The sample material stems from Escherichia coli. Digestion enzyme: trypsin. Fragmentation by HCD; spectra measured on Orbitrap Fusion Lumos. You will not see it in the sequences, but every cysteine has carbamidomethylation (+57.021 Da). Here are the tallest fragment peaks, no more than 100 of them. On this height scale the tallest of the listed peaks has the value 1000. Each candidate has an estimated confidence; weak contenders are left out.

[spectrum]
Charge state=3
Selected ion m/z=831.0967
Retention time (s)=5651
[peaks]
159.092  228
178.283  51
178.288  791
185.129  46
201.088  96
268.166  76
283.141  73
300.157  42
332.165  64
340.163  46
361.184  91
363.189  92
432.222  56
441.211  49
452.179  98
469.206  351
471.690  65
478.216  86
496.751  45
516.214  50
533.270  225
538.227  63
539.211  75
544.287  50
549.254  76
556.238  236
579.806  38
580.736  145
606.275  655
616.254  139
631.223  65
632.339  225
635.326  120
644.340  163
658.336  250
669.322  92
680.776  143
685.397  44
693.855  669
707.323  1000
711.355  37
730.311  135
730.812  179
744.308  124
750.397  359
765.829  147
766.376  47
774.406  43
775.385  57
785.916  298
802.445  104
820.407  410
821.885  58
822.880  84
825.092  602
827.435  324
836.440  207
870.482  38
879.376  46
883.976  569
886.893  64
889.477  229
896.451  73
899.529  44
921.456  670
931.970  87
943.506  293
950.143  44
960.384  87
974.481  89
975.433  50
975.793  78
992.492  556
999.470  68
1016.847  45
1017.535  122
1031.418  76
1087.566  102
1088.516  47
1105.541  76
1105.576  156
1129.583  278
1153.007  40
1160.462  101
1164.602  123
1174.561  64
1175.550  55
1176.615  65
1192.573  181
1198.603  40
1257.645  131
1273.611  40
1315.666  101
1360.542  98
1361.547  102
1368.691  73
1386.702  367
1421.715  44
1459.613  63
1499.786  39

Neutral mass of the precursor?
Neutral mass: 2490.268 Da; formula: (m/z − 1.00728) × 3.

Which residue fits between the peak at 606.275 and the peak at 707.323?
The distance between the peaks is 101.048, which fits the residue mass of threonine (T), 101.048.

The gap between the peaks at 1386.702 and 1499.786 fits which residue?
The difference is 113.084, which corresponds to leucine or isoleucine (L/I), residue mass 113.084.

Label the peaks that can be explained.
[(363.19, "y3 +SEK"), (478.22, "y4 +D"), (549.25, "y5 +A"), (606.28, "y6 +G"), (707.32, "y7 +T"), (820.41, "y8 +I"), (921.46, "y9 +T"), (992.49, "y10 +A"), (496.75, "y10^2"), (1105.58, "y11 +L"), (1176.62, "y12 +A"), (685.40, "b6"), (899.53, "b8 +TL"), (1129.58, "b10 +DD"), (1315.67, "b11 +W"), (1386.70, "b12 +A"), (1499.79, "b13 +L"), (974.48, "y10-H2O"), (1087.57, "y11-H2O"), (544.29, "y11-H2O^2"), (579.81, "y12-H2O^2"), (1368.69, "b12-H2O"), (825.09, "precursor-H2O^3"), (159.09, "imm(W)")]

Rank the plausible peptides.
LPLTLM[Oxidation]TLDDWALATITGADSEK
How sure: near certain, 99%
Close rivals: nothing close

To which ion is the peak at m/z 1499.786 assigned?
m/z: 1499.786 | Ion: b13 | Description: the first 13 residues (LPLTLMTLDDWAL), charge 1+

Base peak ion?
That peak, m/z 707.323, is y7: the last 7 residues (TGADSEK), charge 1+.

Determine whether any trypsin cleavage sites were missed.
Zero.